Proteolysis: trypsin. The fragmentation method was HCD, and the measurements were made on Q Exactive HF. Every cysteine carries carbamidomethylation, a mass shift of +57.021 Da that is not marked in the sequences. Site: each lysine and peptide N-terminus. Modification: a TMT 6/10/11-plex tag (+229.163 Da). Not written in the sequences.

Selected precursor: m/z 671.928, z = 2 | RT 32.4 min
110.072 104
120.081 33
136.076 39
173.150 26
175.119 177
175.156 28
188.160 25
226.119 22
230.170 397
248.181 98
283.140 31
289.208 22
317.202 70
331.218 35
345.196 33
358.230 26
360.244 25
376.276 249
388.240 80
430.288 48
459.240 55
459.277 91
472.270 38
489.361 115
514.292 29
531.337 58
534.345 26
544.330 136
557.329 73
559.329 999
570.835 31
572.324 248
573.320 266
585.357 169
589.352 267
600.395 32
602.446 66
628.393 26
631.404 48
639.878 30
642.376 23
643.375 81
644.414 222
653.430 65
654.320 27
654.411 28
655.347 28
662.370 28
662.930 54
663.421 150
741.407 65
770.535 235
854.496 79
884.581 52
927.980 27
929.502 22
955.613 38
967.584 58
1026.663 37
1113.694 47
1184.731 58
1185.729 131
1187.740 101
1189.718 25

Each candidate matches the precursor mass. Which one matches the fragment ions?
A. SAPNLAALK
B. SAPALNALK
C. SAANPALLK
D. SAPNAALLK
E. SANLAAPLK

C
Matching b and y ions: 8 for A, 8 for B, 13 for C, 10 for D and 8 for E.

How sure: 99%
Peak assignments: 230.170 = tag ion | 283.140 = internal ANP | 289.208 = a1 | 317.202 = b1 | 360.244 = a2 | 376.276 = y1 | 388.240 = b2 | 459.277 = b3 | 489.361 = y2 | 573.320 = b4 | 602.446 = y3 | 663.421 = prec-NH3++ | 741.407 = b6 | 770.535 = y5 | 854.496 = b7 | 884.581 = y6 | 955.613 = y7 | 967.584 = b8